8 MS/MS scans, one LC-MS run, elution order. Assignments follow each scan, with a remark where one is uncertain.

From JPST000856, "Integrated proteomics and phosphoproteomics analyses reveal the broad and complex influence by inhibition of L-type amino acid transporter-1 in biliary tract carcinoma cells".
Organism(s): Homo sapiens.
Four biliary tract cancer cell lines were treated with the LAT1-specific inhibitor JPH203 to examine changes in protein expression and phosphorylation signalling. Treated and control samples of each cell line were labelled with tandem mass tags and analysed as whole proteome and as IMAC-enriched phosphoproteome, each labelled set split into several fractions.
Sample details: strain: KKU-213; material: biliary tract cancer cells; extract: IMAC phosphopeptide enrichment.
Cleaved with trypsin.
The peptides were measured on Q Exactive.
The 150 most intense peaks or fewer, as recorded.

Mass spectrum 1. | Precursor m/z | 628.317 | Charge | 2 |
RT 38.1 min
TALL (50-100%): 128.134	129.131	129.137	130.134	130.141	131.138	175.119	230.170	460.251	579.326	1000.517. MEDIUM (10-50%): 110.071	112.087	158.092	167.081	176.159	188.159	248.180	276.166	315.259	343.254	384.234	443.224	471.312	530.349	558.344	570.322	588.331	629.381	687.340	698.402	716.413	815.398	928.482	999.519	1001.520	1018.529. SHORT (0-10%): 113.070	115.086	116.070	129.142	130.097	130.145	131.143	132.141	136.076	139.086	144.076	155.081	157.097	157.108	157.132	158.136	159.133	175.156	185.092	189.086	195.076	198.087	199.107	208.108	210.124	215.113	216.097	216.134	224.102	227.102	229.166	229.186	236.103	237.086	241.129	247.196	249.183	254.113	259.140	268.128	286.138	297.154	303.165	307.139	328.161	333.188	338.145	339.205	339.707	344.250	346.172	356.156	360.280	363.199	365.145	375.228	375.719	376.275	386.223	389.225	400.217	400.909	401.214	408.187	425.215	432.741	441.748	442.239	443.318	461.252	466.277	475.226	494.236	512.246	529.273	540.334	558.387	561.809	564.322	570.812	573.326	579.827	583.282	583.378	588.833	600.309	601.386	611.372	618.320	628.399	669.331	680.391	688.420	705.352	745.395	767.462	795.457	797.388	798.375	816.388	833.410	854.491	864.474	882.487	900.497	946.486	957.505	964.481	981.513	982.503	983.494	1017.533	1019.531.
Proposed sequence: [TMT6plex]-LQSAS[Phospho]PSTR
How sure: 0.99
Lower-ranked matches: none in contention
Protein match: Collagen alpha-1(XVII) chain (COL17A1, Q9UMD9)
Identified fragments:
112.087 immonium R-NH3
128.134 reporter ion
129.131 reporter ion
129.137 reporter ion
129.142 reporter ion
130.134 reporter ion
130.141 reporter ion
130.145 reporter ion
131.138 reporter ion
131.143 reporter ion
132.141 reporter ion isotope
157.097 internal PS-CO
157.108 y1-H2O
158.092 y1-NH3
167.081 internal PS-H2O
175.119 y1
185.092 internal PS
189.086 internal ST
198.087 internal QS-H2O
216.097 internal QS
230.170 tag ion
259.140 y2-NH3
268.128 internal PST-H2O
276.166 y2
286.138 internal PST
315.259 a1
343.254 b1
346.172 y3-NH3
363.199 y3
442.239 y4-H2O
443.224 y4-NH3
443.318 a2
460.251 y4
461.252 y4 isotope
471.312 b2
529.273 y5-H3PO4
530.349 a3
540.334 b3-H2O
558.344 b3
579.326 prec-H3PO4 2+
579.827 prec-H3PO4 2+ isotope
600.309 y6-H3PO4
611.372 b4-H2O
687.340 y7-H3PO4
698.402 b5-H3PO4
795.457 b6-H3PO4
815.398 y8-H3PO4
882.487 b7-H3PO4

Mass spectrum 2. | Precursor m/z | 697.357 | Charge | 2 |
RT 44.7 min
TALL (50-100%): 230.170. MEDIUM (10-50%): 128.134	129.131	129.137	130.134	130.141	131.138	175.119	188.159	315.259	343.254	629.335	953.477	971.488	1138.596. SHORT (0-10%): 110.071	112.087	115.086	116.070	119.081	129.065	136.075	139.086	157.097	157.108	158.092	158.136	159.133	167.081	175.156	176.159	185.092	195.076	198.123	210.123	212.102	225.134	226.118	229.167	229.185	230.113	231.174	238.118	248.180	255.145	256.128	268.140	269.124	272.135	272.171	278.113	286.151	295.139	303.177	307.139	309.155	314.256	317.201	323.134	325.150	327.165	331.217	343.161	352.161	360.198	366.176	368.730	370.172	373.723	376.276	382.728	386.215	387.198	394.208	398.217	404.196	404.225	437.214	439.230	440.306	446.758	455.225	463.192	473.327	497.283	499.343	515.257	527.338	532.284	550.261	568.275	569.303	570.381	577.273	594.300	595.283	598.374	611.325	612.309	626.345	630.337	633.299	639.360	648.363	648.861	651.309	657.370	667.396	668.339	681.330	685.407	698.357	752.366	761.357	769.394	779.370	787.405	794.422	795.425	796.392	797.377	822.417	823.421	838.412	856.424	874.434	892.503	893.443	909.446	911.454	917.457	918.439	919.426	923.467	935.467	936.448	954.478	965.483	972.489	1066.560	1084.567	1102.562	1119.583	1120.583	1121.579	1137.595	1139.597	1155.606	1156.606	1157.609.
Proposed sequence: [TMT6plex]-IPSAS[Phospho]PQTQR
How sure: 0.99
Lower-ranked matches: none in contention
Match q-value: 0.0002
Protein match: Mitogen-activated protein kinase kinase kinase 1 (MAP3K1, Q13233)
Identified fragments:
112.087 immonium R-NH3
128.134 reporter ion
129.131 reporter ion
129.137 reporter ion
130.134 reporter ion
130.141 reporter ion
131.138 reporter ion
157.097 internal PS-CO
157.108 y1-H2O
158.092 y1-NH3
167.081 internal PS-H2O
175.119 y1
185.092 internal PS
198.123 internal PQ-CO
212.102 internal QT-H2O
226.118 internal PQ
230.113 internal QT
230.170 tag ion
231.174 tag ion isotope
238.118 internal PSA-H2O
256.128 internal PSA
286.151 y2-NH3
303.177 y2
309.155 internal PQT-H2O
315.259 a1
327.165 internal PQT
343.254 b1
386.215 y3-H2O
387.198 y3-NH3
404.225 y3
440.306 b2
455.225 internal PQTQ
499.343 a3
515.257 y4-NH3
527.338 b3
532.284 y4
570.381 a4
598.374 b4
611.325 y5-H2O
612.309 y5-NH3
629.335 y5
630.337 y5 isotope
648.363 prec-H3PO4 2+
648.861 prec-H3PO4 2+ isotope
667.396 b5-H3PO4
769.394 y7-H3PO4
856.424 y8-H3PO4
892.503 b7-H3PO4
953.477 y9-H3PO4
954.478 y9-H3PO4 isotope

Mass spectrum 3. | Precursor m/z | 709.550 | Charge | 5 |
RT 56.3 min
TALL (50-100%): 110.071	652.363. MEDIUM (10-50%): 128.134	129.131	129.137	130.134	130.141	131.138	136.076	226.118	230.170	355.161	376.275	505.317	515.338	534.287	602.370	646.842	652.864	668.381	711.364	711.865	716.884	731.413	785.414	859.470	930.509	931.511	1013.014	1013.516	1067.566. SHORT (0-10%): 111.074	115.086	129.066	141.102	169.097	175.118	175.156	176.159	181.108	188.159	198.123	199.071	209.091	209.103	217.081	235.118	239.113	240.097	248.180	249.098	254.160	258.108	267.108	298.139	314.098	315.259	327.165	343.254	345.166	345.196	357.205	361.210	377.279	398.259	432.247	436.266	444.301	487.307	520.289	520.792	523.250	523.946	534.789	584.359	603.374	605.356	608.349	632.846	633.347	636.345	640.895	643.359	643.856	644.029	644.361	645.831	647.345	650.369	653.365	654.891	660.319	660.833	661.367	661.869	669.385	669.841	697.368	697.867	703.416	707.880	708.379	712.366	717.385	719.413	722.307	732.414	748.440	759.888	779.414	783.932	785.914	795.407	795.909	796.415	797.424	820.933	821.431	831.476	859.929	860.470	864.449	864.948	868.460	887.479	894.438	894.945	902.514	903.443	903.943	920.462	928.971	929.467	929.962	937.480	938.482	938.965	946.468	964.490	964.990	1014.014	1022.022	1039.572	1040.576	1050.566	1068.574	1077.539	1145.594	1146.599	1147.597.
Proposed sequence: [TMT6plex]-LTASEQAHPQEPAESAHEPRLS[Phospho]AEYEK[TMT6plex]
How sure: 0.99
Lower-ranked matches: none in contention
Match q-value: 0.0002
Protein match: A-kinase anchor protein 12 (AKAP12, Q02952)
Identified fragments:
110.071 immonium H
111.074 immonium H isotope
128.134 reporter ion
129.131 reporter ion
129.137 reporter ion
130.134 reporter ion
130.141 reporter ion
131.138 reporter ion
136.076 immonium Y
141.102 internal PA-CO
169.097 internal PA
181.108 internal AH-CO
198.123 internal PQ-CO
199.071 internal SE-H2O
209.103 internal AH
217.081 internal SE
226.118 internal PQ
230.170 tag ion
235.118 internal HP
239.113 internal HE-CO
240.097 internal EQ-H2O
249.098 internal HE-H2O
254.160 internal PR
258.108 internal EQ
267.108 internal HE
298.139 internal EPA
315.259 a1
343.254 b1
355.161 internal PQE
376.275 y1
377.279 y1 isotope
444.301 b2
487.307 y2-H2O
505.317 y2
515.338 b3
523.250 internal PQEPA
534.287 b8 2+
534.789 b8 2+ isotope
584.359 b4-H2O
602.370 b4
603.374 b4 isotope
646.842 b10 2+
647.345 b10 2+ isotope
650.369 y3-H2O
652.363 y9-H3PO4 2+
652.864 y9-H3PO4 2+ isotope
653.365 y9-H3PO4 2+ 2nd isotope
668.381 y3
669.385 y3 isotope
703.416 a5
711.364 b11 2+
711.865 b11 2+ isotope
712.366 b11 2+ 2nd isotope
716.884 y10-H3PO4 2+
717.385 y10-H3PO4 2+ isotope
731.413 b5
732.414 b5 isotope
759.888 b12 2+
779.414 y4-H2O
785.414 y11-H3PO4 2+
785.914 y11-H3PO4 2+ isotope
795.407 b13 2+
795.909 b13 2+ isotope
796.415 b13 2+ 2nd isotope
797.424 y4
820.933 y12-H3PO4 2+
821.431 y12-H3PO4 2+ isotope
831.476 a6
859.470 b6
859.929 b14 2+
860.470 b6 isotope
864.449 y13-H3PO4 2+
864.948 y13-H3PO4 2+ isotope
868.460 y5
894.438 b15-H2O 2+
894.945 b15-H2O 2+ isotope
902.514 a7
903.443 b15 2+
903.943 b15 2+ isotope
928.971 y14-H3PO4 2+
929.467 y14-H3PO4 2+ isotope
929.962 y14-H3PO4 2+ 2nd isotope
930.509 b7
931.511 b7 isotope
937.480 y6-H3PO4
938.482 y6-H3PO4 isotope
938.965 b16 2+
964.490 y15-H3PO4 2+
964.990 y15-H3PO4 2+ isotope
1013.014 y16-H3PO4 2+
1013.516 y16-H3PO4 2+ isotope
1014.014 y16-H3PO4 2+ 2nd isotope
1039.572 a8
1040.576 a8 isotope
1050.566 y7-H3PO4
1067.566 b8
1068.574 b8 isotope
1077.539 y17-H3PO4 2+
1146.599 b9-H2O
1147.597 b9-H2O isotope

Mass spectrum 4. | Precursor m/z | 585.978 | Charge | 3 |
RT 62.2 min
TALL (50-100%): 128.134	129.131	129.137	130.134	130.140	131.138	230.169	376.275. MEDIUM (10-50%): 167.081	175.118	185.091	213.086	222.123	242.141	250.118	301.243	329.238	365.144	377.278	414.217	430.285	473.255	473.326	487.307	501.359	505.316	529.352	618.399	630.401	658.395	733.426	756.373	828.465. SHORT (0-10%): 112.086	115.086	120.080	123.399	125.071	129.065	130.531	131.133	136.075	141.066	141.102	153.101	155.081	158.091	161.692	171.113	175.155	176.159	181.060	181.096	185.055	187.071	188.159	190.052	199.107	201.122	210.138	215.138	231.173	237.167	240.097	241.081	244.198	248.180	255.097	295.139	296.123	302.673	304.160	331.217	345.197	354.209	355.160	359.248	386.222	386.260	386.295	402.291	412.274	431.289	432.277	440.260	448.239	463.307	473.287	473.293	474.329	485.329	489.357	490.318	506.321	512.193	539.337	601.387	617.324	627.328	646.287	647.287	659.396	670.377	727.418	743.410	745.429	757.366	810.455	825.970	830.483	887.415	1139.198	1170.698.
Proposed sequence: [TMT6plex]-VTVEST[Phospho]PDLEK[TMT6plex]
How sure: 0.95
Lower-ranked matches: none in contention
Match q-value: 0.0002
Protein match: Ensconsin (MAP7, Q14244)
Identified fragments:
128.134 reporter ion
129.131 reporter ion
129.137 reporter ion
130.134 reporter ion
130.140 reporter ion
131.133 reporter ion
131.138 reporter ion
230.169 tag ion
231.173 tag ion isotope
301.243 a1
329.238 b1
359.248 y1-NH3
376.275 y1
377.278 y1 isotope
402.291 a2
412.274 b2-H2O
430.285 b2
431.289 b2 isotope
487.307 y2-H2O
501.359 a3
505.316 y2
506.321 y2 isotope
529.352 b3
618.399 y3
630.401 a4
658.395 b4
659.396 b4 isotope
727.418 b5-H2O
733.426 y4
745.429 b5
828.465 b6-H3PO4
830.483 y5

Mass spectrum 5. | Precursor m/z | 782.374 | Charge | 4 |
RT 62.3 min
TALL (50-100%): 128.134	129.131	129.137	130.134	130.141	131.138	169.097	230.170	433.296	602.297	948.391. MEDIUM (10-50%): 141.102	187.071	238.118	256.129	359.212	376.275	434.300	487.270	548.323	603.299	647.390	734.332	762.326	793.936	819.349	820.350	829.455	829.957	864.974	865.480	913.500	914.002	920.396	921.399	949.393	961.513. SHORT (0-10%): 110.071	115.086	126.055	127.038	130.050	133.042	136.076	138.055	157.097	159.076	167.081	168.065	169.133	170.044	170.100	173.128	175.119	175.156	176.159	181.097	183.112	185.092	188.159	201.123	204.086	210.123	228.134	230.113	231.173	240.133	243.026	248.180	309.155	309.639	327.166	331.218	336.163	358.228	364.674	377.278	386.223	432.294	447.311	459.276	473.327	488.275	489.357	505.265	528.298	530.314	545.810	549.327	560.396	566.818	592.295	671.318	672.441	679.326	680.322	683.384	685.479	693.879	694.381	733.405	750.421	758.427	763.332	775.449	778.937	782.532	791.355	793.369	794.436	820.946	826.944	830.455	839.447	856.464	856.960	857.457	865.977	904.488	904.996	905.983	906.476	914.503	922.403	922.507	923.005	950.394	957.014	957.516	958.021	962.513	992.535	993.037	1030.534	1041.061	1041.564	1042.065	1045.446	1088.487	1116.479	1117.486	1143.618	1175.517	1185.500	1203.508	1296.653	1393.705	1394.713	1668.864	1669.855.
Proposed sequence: [TMT6plex]-EQDC[Carbamidomethyl]GEPASPAASISRLS[Phospho]GEQVDGK[TMT6plex]
How sure: 0.80
Lower-ranked matches: [TMT6plex]-EQDC[Carbamidomethyl]GEPASPAASIS[Phospho]RLSGEQVDGK[TMT6plex], 0.20
Protein match: Frizzled-6 (FZD6, O60353)
Identified fragments for the first candidate:
128.134 reporter ion
129.131 reporter ion
129.137 reporter ion
130.134 reporter ion
130.141 reporter ion
131.138 reporter ion
133.042 immonium C(cam)
141.102 internal PA-CO
157.097 internal SP-CO
159.076 internal AS
167.081 internal SP-H2O
169.097 internal PA
170.100 internal PA isotope
173.128 internal SI-CO
183.112 internal SI-H2O
185.092 internal SP
187.071 internal GE
201.123 internal SI
228.134 internal QV
230.113 internal AAS
230.170 tag ion
231.173 tag ion isotope
238.118 internal PAS-H2O
240.133 internal PAA
256.129 internal PAS
327.166 internal ASPA
331.218 a1
359.212 b1
376.275 y1
377.278 y1 isotope
433.296 y2
434.300 y2 isotope
459.276 a2
487.270 b2
488.275 b2 isotope
530.314 y3-H2O
548.323 y3
549.327 y3 isotope
602.297 b3
603.299 b3 isotope
647.390 y4
693.879 y11-H3PO4 2+
694.381 y11-H3PO4 2+ isotope
734.332 a4
750.421 y12-H3PO4 2+
758.427 y5-NH3
762.326 b4
763.332 b4 isotope
775.449 y5
791.355 a5
793.936 y13-H3PO4 2+
794.436 y13-H3PO4 2+ isotope
819.349 b5
820.350 b5 isotope
829.455 y14-H3PO4 2+
829.957 y14-H3PO4 2+ isotope
830.455 y14-H3PO4 2+ 2nd isotope
864.974 y15-H3PO4 2+
865.480 y15-H3PO4 2+ isotope
865.977 y15-H3PO4 2+ 2nd isotope
904.488 y6
913.500 y16-H3PO4 2+
914.002 y16-H3PO4 2+ isotope
914.503 y16-H3PO4 2+ 2nd isotope
920.396 a6
921.399 a6 isotope
922.403 a6 2nd isotope
948.391 b6
949.393 b6 isotope
950.394 b6 2nd isotope
957.014 y17-H3PO4 2+
957.516 y17-H3PO4 2+ isotope
958.021 y17-H3PO4 2+ 2nd isotope
961.513 y7
962.513 y7 isotope
992.535 y18-H3PO4 2+
993.037 y18-H3PO4 2+ isotope
1030.534 y8-H3PO4
1041.061 y19-H3PO4 2+
1041.564 y19-H3PO4 2+ isotope
1042.065 y19-H3PO4 2+ 2nd isotope
1045.446 b7
1088.487 a8
1116.479 b8
1117.486 b8 isotope
1143.618 y9-H3PO4
1175.517 a9
1185.500 b9-H2O
1203.508 b9

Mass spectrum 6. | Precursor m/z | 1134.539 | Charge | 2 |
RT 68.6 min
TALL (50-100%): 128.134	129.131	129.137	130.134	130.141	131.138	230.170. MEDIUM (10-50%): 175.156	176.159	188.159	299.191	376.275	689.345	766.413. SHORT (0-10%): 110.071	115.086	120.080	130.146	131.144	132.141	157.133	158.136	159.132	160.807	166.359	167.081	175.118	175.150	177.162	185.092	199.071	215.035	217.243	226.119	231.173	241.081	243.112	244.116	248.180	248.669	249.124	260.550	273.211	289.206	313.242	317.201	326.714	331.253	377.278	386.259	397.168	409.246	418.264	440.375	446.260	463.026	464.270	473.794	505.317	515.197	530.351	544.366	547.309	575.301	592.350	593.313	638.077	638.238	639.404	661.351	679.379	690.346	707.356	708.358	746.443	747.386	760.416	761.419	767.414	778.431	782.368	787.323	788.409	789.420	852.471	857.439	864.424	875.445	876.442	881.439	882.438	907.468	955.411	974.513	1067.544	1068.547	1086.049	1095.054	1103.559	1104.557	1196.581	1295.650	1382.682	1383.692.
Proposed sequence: [TMT6plex]-S[Phospho]FENVSVESVDSSSEK[TMT6plex]
How sure: 0.99
Lower-ranked matches: none in contention
Protein match: Rho GTPase-activating protein 29 (ARHGAP29, Q52LW3)
Identified fragments:
120.080 immonium F
128.134 reporter ion
129.131 reporter ion
129.137 reporter ion
130.134 reporter ion
130.141 reporter ion
130.146 reporter ion
131.138 reporter ion
131.144 reporter ion
132.141 reporter ion isotope
230.170 tag ion
231.173 tag ion isotope
376.275 y1
377.278 y1 isotope
397.168 b1
446.260 b2-H3PO4
505.317 y2
575.301 b3-H3PO4
592.350 y3
679.379 y4
689.345 b4-H3PO4
690.346 b4-H3PO4 isotope
766.413 y5
767.414 y5 isotope
787.323 b4
788.409 b5-H3PO4
875.445 b6-H3PO4
876.442 b6-H3PO4 isotope
881.439 y6
882.438 y6 isotope
955.411 b6-H2O
974.513 b7-H3PO4
1067.544 y8
1068.547 y8 isotope
1103.559 b8-H3PO4
1104.557 b8-H3PO4 isotope
1196.581 y9
1295.650 y10
1382.682 y11
1383.692 y11 isotope

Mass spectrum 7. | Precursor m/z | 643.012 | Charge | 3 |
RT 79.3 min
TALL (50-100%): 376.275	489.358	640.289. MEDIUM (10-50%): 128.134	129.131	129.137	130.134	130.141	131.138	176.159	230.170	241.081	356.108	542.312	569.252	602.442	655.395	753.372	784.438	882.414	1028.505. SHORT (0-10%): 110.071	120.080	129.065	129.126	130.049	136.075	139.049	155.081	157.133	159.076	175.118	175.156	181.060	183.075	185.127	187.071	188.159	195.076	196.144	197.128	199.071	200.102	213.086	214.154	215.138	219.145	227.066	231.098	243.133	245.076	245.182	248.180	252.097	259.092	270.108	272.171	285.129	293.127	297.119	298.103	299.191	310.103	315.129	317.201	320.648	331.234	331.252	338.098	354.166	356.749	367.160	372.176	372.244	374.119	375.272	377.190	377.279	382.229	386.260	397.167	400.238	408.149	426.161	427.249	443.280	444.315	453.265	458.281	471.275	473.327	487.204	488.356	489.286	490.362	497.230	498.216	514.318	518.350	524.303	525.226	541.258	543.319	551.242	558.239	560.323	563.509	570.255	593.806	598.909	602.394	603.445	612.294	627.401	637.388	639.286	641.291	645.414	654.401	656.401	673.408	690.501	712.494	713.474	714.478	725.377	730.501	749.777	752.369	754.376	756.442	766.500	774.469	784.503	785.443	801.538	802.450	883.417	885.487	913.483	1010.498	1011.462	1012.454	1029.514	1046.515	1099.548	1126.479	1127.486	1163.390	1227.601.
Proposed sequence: [TMT6plex]-S[Phospho]TAALEEDAQILK[TMT6plex]
How sure: 0.80
Lower-ranked matches: [TMT6plex]-ST[Phospho]AALEEDAQILK[TMT6plex], 0.15
Identified fragments for the first candidate:
128.134 reporter ion
129.126 reporter ion
129.131 reporter ion
129.137 reporter ion
130.134 reporter ion
130.141 reporter ion
131.138 reporter ion
157.133 internal AL-CO
159.076 internal DA-CO
185.127 internal AL
187.071 internal DA
200.102 internal AQ
215.138 internal LE-CO
227.066 internal ED-H2O
230.170 tag ion
231.098 internal EE-CO
241.081 internal EE-H2O
243.133 internal LE
245.076 internal ED
245.182 y2 2+
259.092 internal EE
315.129 internal DAQ
354.166 internal LEE-H2O
356.108 internal EED-H2O
372.176 internal LEE
374.119 internal EED
376.275 y1
377.279 y1 isotope
397.167 b1
400.238 b2-H3PO4
471.275 b3-H3PO4
487.204 internal LEED
489.358 y2
490.362 y2 isotope
498.216 b2
541.258 a3
542.312 b4-H3PO4
543.319 b4-H3PO4 isotope
551.242 b3-H2O
569.252 b3
570.255 b3 isotope
602.442 y3
603.445 y3 isotope
612.294 a4
640.289 b4
641.291 b4 isotope
655.395 b5-H3PO4
656.401 b5-H3PO4 isotope
712.494 y4-H2O
713.474 y4-NH3
714.478 y4-NH3 isotope
725.377 a5
730.501 y4
753.372 b5
754.376 b5 isotope
784.438 b6-H3PO4
785.443 b6-H3PO4 isotope
801.538 y5
882.414 b6
883.417 b6 isotope
913.483 b7-H3PO4
1011.462 b7
1028.505 b8-H3PO4
1029.514 b8-H3PO4 isotope
1099.548 b9-H3PO4
1126.479 b8
1127.486 b8 isotope
1227.601 b10-H3PO4

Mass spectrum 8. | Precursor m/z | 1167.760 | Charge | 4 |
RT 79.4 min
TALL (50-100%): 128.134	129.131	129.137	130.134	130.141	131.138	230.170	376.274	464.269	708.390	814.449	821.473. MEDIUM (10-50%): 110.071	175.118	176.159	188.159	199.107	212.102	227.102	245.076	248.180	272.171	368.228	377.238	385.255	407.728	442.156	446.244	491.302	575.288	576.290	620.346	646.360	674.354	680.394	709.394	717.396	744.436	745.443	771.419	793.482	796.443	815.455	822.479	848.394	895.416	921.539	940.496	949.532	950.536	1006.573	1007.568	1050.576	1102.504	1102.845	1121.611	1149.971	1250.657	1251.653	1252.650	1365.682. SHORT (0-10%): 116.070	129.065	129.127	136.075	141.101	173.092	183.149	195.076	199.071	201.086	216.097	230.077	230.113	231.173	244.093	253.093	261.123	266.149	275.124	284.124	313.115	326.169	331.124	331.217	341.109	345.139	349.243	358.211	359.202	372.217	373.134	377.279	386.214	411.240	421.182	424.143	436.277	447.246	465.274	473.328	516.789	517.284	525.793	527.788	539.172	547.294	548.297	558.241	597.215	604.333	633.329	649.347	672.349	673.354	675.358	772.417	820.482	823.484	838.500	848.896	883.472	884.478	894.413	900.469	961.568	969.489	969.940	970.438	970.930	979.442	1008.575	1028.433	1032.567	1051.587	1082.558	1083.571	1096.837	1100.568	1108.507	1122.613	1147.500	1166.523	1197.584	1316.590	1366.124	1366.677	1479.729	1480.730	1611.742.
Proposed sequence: [TMT6plex]-FSPFLQTAEDNTQDEVAGAPADHHGPS[Phospho]DEEQGS[Phospho]PPEDK[TMT6plex]
How sure: 0.65
Lower-ranked matches: [TMT6plex]-FSPFLQTAEDNT[Phospho]QDEVAGAPADHHGPSDEEQGS[Phospho]PPEDK[TMT6plex], 0.25
Protein match: Ras-responsive element-binding protein 1 (RREB1, Q92766)
Identified fragments for the first candidate:
110.071 immonium H
128.134 reporter ion
129.065 internal AG
129.127 reporter ion
129.131 reporter ion
129.137 reporter ion
130.134 reporter ion
130.141 reporter ion
131.138 reporter ion
173.092 internal TA
199.107 internal PE-CO
201.086 internal AE
212.102 internal QT-H2O
216.097 internal NT
227.102 internal PE
230.077 internal DN
230.113 internal QT
230.170 tag ion
231.173 tag ion isotope
244.093 internal QD
245.076 internal ED
253.093 internal DH
275.124 internal HH
284.124 internal PAD
313.115 internal DNT-H2O
331.124 internal DNT
345.139 internal TQD
349.243 a1
358.211 internal PFL
359.202 y4 2+
373.134 internal QDE
376.274 y1
377.238 b1
377.279 y1 isotope
407.728 y5 2+
421.182 internal PADH
436.277 a2
464.269 b2
465.274 b2 isotope
491.302 y2
558.241 internal PADHH
620.346 y3
680.394 a4
708.390 b4
709.394 b4 isotope
717.396 y4
793.482 a5
796.443 y5-H2O
814.449 y5
815.455 y5 isotope
821.473 b5
822.479 b5 isotope
823.484 b5 2nd isotope
883.472 y6-H3PO4
884.478 y6-H3PO4 isotope
921.539 a6
940.496 y7-H3PO4
949.532 b6
950.536 b6 isotope
1032.567 b7-H2O
1050.576 b7
1051.587 b7 isotope
1121.611 b8
1122.613 b8 isotope
1197.584 y9-H3PO4
1250.657 b9
1251.653 b9 isotope
1252.650 b9 2nd isotope
1365.682 b10
1366.677 b10 isotope
1479.729 b11
1480.730 b11 isotope